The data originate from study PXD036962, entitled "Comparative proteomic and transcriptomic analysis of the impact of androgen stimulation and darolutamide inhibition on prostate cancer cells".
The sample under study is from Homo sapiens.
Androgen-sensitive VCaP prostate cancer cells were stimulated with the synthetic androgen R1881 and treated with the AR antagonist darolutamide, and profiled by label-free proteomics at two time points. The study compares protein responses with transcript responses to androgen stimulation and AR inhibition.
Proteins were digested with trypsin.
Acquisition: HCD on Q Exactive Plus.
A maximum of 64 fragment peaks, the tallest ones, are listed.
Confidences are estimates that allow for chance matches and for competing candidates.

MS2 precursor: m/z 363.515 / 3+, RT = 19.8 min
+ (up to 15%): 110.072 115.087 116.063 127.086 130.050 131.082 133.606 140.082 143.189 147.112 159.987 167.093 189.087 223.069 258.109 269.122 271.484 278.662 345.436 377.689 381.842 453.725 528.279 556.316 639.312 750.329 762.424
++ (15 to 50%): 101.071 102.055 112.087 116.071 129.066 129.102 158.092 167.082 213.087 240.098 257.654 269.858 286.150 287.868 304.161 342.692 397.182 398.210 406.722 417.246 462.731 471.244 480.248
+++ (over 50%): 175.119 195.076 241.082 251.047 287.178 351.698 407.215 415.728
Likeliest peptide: EEQERLER
Certainty: 99%
Mods: none
Chemical formula: C43H73N15O18
Intensity explained: 57%
Bonds covered: 7 of 7
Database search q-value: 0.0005
Protein match: Ensconsin (MAP7, Q14244)
Location: 592-599
Protein's organism: Homo sapiens
Observed mass: 1087.523 Da
Order not shown by the fragments: none
Fragment ions: 101.071 immonium Q | 102.055 a1 | 112.087 immonium R-NH3 | 158.092 y1-NH3 | 175.119 y1 | 240.098 int(EQ-H2O) | 241.082 b2-H2O | 258.109 int(EQ) | 278.662 y4-NH3²⁺ | 286.150 y2-H2O | 287.178 y4²⁺ | 304.161 y2 | 342.692 y5-H2O²⁺ | 351.698 y5²⁺ | 406.722 y6-H2O²⁺ | 407.215 y6-NH3²⁺ | 415.728 y6²⁺ | 417.246 y3 | 471.244 y7-H2O²⁺ | 480.248 y7²⁺ | 528.279 int(ERLE) | 556.316 y4-NH3